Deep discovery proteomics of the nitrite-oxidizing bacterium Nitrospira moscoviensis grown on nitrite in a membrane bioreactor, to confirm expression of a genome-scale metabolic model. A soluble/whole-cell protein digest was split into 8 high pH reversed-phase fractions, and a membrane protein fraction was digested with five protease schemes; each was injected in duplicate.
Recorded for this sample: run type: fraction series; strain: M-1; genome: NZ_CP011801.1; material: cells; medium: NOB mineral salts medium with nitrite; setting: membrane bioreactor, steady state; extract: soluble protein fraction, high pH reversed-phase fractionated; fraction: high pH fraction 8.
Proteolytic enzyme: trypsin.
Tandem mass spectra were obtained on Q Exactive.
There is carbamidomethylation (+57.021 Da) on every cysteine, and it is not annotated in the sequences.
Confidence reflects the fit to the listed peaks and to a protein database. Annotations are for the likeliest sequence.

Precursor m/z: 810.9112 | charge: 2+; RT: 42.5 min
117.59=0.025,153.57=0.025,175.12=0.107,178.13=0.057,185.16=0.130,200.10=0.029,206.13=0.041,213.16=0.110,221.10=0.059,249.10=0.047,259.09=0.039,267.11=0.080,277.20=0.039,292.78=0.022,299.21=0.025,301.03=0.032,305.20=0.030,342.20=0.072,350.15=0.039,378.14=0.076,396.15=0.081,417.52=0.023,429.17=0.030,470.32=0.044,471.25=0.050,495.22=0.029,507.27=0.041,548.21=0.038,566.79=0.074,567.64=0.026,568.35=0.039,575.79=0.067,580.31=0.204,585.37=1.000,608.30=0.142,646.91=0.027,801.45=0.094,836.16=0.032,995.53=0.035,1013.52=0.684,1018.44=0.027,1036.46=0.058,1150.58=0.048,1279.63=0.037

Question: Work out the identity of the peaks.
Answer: {"175.12": "y1", "585.37": "y5", "801.45": "y7", "1013.52": "y9", "507.27": "y9(2+)", "1150.58": "y10", "575.79": "y10(2+)", "1279.63": "y11", "213.16": "b2", "342.20": "b3", "471.25": "b4", "608.30": "b5", "1036.46": "b9", "568.35": "y5-17", "566.79": "y10-18(2+)", "1018.44": "b9-18", "185.16": "a2", "580.31": "a5", "249.10": "int(EH-18)", "259.09": "int(EE)", "267.11": "int(EH)", "350.15": "int(HPD)", "378.14": "int(EEH-18)", "396.15": "int(EEH)", "495.22": "int(VEEH)"}

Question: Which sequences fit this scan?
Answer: LVEEHPDTDPLTVR (confident)

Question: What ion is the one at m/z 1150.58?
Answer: Peak at m/z 1150.58, assigned y10: the last 10 residues (HPDTDPLTVR), charge 1+.

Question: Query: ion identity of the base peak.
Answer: mz=585.37; ion=y5; description=the last 5 residues (PLTVR), charge 1+

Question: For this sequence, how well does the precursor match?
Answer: The m/z should be 810.9150 in theory, so the error is -4.7 ppm.

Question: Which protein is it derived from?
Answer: Iron-sulfur cluster assembly protein IscX (iscX, A0A0K2GIC7), residues 15 to 28.